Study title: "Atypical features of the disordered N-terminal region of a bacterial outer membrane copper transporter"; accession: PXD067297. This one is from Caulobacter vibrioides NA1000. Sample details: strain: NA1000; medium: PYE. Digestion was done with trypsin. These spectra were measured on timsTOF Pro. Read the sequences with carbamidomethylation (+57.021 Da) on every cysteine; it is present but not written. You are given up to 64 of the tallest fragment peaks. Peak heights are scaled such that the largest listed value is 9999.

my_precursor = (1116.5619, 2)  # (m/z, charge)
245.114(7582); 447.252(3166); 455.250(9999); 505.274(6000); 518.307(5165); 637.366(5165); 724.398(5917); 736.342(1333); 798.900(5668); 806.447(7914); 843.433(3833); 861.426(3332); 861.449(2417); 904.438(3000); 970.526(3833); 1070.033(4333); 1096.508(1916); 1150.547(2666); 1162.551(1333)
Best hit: FTVVATQNPIEQQGTYPLPE, good
Modifications: none
Intensity explained: 42%
Backbone bonds with an ion: 6 of 19
Protein match: MoxR-like ATPase (CCNA_00601, A0A0H3C7C5)
Location: 148-167
Neutral mass: 2231.109 Da
Specificity: one end was not made by the enzyme
Order not fixed by the main ion series: F1-V4, T6-N8, P9-Q12, Q13-Y16, P17-L18, P19-E20
Explained peaks:
245.114(7582) [y2]; 447.252(3166) [b4]; 455.250(9999) [y4]; 505.274(6000) [?]; 518.307(5165) [b5]; 637.366(5165) [?]; 724.398(5917) [?]; 736.342(1333) [?]; 798.900(5668) [?]; 806.447(7914) [?]; 843.433(3833) [b8-H2O]; 861.426(3332) [?]; 861.449(2417) [b8]; 904.438(3000) [y8]; 970.526(3833) [?]; 1070.033(4333) [?]; 1096.508(1916) [?]; 1150.547(2666) [?]; 1162.551(1333) [?]